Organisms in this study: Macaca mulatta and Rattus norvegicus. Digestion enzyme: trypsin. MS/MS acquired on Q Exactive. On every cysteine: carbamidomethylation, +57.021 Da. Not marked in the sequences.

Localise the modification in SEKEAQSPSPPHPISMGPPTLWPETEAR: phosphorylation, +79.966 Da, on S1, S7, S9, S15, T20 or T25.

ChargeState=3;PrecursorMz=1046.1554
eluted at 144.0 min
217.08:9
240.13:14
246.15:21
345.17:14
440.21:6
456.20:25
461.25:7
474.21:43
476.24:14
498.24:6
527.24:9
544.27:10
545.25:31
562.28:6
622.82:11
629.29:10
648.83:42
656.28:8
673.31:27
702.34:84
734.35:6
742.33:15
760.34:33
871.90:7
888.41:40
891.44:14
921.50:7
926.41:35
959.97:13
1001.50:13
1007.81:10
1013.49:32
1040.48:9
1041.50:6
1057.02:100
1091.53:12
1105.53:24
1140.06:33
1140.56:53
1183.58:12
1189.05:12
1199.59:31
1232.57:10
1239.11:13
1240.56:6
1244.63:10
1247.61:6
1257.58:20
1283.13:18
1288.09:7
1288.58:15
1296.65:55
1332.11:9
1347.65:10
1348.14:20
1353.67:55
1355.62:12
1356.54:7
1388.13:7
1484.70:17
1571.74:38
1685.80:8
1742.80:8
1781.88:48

The residue carrying it is S9: SEKEAQSPS(ph)PPHPISMGPPTLWPETEAR. Modification at S9 explains b7 at 760.34 and y21²⁺ at 1189.05; modification at S7 does not. Judged by y19²⁺ at 1057.02, y14 at 1571.74 and y16 at 1781.88, the fit is to S9 and not to S15. Ion(s) b4 at 474.21, b5 at 545.25 and b7 at 760.34: match for S9, no match for S1.

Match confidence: near certain, 99%
Labelled peaks: 217.08 is b2, 246.15 is y2, 345.17 is b3, 456.20 is b4-H2O, 474.21 is b4, 476.24 is y4, 527.24 is b5-H2O, 545.25 is b5, 629.29 is b12-H3PO4²⁺, 648.83 is y11²⁺, 656.28 is b6-NH3, 673.31 is b6, 702.34 is y6, 734.35 is b14-H3PO4²⁺, 742.33 is b7-H2O, 760.34 is b7, 871.90 is b17-H3PO4²⁺, 888.41 is y7, 891.44 is y16²⁺, 926.41 is b9-H3PO4, 959.97 is y17²⁺, 1001.50 is y8, 1013.49 is prec-H3PO4³⁺, 1040.48 is prec-NH3³⁺, 1057.02 is y19²⁺, 1091.53 is y20-H3PO4²⁺, 1140.06 is y21-H3PO4²⁺, 1140.56 is y21-H3PO4²⁺ isotope, 1183.58 is y22-H3PO4²⁺, 1189.05 is y21²⁺, 1199.59 is y10, 1232.57 is y22²⁺, 1247.61 is y23-H3PO4²⁺, 1257.58 is b12-H3PO4, 1283.13 is y24-H3PO4²⁺, 1296.65 is y11, 1332.11 is y24²⁺, 1347.65 is y25-H3PO4²⁺, 1348.14 is y25-H3PO4²⁺ isotope, 1353.67 is y12, 1484.70 is y13, 1571.74 is y14, 1742.80 is b17-H3PO4, 1781.88 is y16